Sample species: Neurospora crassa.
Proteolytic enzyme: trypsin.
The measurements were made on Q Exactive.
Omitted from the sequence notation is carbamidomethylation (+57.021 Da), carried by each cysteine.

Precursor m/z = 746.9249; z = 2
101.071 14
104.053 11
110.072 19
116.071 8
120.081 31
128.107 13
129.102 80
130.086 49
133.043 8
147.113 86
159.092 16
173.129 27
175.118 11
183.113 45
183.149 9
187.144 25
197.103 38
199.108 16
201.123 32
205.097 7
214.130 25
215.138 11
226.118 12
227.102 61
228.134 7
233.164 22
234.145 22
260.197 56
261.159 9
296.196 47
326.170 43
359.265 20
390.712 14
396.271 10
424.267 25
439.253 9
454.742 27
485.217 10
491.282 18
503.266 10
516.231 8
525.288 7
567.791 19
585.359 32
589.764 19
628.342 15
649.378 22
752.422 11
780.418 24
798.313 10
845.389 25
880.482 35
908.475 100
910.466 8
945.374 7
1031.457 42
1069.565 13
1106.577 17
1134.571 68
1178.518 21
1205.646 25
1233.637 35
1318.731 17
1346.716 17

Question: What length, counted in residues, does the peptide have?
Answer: The peptide has 13 residues.

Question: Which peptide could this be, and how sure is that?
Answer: GRPLPQMQPEVLK
ID confidence: 90%
Next best: none

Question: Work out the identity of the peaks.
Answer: 908.475 -> b8 | 147.113 -> y1 | 129.102 -> y1-H2O | 1134.571 -> b10 | 227.102 -> internal PE | 260.197 -> y2 | 130.086 -> y1-NH3 | 326.170 -> internal PEV | 197.103 -> b2-NH3 | 880.482 -> a8 | 1233.637 -> b11 | 585.359 -> y5 | 454.742 -> b8++ | 424.267 -> b4 | 1205.646 -> a11 | 214.130 -> b2 | 780.418 -> b7 | 649.378 -> b6 | 359.265 -> y3 | 567.791 -> b10++ | 1106.577 -> a10 | 1346.716 -> b12 | 1318.731 -> a12 | 199.108 -> internal PE-CO | 390.712 -> b7++ | 101.071 -> imm. Q | 1069.565 -> y9 | 226.118 -> internal PQ | 104.053 -> imm. M | 752.422 -> a7 | 503.266 -> b9++ | 396.271 -> a4 | 485.217 -> internal PQMQ | 439.253 -> internal PEVL

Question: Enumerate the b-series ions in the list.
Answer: b2, b4, b6, b7, b8, b9, b10, b11 and b12.